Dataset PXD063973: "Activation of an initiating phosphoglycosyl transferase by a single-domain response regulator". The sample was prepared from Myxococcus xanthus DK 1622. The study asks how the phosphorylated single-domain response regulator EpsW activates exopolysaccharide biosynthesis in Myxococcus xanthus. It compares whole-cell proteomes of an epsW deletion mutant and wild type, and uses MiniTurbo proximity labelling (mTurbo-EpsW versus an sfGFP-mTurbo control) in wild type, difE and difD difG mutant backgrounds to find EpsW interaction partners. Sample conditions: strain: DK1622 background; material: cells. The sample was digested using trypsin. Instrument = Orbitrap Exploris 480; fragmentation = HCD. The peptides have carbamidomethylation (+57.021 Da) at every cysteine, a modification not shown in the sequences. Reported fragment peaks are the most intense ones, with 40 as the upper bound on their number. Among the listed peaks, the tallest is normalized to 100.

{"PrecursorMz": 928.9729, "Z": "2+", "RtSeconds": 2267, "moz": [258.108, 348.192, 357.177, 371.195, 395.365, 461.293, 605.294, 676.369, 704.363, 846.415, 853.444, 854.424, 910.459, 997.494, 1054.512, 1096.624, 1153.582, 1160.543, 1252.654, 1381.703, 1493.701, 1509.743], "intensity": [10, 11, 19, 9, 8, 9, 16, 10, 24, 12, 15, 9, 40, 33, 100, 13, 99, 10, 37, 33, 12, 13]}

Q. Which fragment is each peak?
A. y10 (1054.512) | y11 (1153.582) | y8 (910.459) | y12 (1252.654) | y13 (1381.703) | y9 (997.494) | b6 (704.363) | internal-QEV (357.177) | b5 (605.294) | y7 (853.444) | y14 (1509.743) | b3 (348.192) | a6 (676.369) | internal-QE (258.108) | internal-IQE (371.195)

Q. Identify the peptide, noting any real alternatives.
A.
* YAIQEVVGSGPMGFVFR: 99%

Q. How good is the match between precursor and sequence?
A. The theoretical value, m/z 928.9718, yields a relative error of +1.2 ppm.

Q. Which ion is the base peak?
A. For m/z 1054.512, the assignment is y10: the last 10 residues (GSGPMGFVFR), charge 1+.

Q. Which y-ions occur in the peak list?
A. y7, y8, y9, y10, y11, y12, y13 and y14.